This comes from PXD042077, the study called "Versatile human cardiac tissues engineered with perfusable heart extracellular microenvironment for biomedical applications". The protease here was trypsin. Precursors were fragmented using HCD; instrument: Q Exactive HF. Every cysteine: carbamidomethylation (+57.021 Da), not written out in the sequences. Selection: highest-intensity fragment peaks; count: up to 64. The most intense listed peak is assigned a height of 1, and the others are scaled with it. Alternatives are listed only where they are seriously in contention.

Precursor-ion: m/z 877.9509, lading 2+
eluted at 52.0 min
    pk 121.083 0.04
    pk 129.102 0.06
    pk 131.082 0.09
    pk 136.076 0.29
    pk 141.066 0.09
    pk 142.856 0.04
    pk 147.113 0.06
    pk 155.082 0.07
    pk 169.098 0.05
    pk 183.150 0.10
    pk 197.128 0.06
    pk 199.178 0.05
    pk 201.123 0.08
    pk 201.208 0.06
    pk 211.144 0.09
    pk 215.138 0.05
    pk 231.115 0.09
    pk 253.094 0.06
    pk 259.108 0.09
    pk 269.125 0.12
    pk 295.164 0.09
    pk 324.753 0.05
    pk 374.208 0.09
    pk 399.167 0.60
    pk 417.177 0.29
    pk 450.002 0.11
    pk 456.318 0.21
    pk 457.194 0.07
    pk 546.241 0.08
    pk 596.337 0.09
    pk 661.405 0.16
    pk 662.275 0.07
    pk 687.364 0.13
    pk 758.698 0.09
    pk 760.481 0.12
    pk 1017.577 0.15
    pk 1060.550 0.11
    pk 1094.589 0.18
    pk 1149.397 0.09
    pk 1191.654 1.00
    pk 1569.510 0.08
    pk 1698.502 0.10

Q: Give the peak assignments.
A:
- 136.076: immonium Y
- 155.082: int(PG)
- 183.150: int(PL-CO)
- 211.144: int(PL)
- 231.115: a2
- 259.108: b2
- 269.125: int(PGN)
- 295.164: y2
- 374.208: int(PLY)
- 399.167: b4-H2O
- 417.177: b4
- 546.241: b5-H2O
- 596.337: y10^2+
- 661.405: y5
- 687.364: int(PGNYVR)
- 760.481: y6
- 1094.589: y9
- 1191.654: y10

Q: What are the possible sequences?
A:
#1 [-17.0265]-QFGTFPGNYVRPLYL - 0.99

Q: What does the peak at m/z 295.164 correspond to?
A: The peak at m/z 295.164 is y2: the last 2 residues (YL), charge 1+.

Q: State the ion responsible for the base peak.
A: Assignment for m/z 1191.654: y10, i.e. the last 10 residues (PGNYVRPLYL), charge 1+.

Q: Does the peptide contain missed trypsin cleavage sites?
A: None present.